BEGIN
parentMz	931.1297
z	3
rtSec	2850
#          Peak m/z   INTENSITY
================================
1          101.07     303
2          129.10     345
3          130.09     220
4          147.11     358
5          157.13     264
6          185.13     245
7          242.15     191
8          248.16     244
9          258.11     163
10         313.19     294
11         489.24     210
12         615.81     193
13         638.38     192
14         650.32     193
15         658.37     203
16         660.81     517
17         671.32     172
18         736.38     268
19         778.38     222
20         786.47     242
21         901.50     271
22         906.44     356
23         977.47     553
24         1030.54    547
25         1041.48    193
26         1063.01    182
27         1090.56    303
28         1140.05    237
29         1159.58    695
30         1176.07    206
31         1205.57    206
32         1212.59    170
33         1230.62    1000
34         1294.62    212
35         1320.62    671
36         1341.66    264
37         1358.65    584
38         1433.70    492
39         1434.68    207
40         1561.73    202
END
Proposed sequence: ALQEAHQQALDDLQAEEDKVN(-nh3)TLTK, probability 0.70
Precursor neutral mass: 2790.367 Da
Peak identities: 101.07 is immonium Q, 129.10 is y1-H2O, 130.09 is y1-NH3, 147.11 is y1, 157.13 is a2, 185.13 is b2, 242.15 is int. LQ, 248.16 is y2, 258.11 is int. QE, 313.19 is b3, 489.24 is b9 2+, 615.81 is y11 2+, 650.32 is b6, 658.37 is y6, 660.81 is b12 2+, 671.32 is y12-NH3 2+, 736.38 is y13 2+, 778.38 is b7, 786.47 is y7, 901.50 is y8, 906.44 is b8, 977.47 is b9, 1030.54 is y9, 1063.01 is y19-NH3 2+, 1090.56 is b10, 1140.05 is y20 2+, 1159.58 is y10, 1230.62 is y11, 1320.62 is b12, 1341.66 is y12-NH3, 1433.70 is b13

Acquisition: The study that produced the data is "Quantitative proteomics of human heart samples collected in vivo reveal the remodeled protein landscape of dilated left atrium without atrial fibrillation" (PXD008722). Sample from Homo sapiens. The sample: material: right atrium biopsy; clinical group: mitral valve regurgitation; fraction: 2. Cleavage enzyme: trypsin. Data were collected with HCD fragmentation on Q Exactive.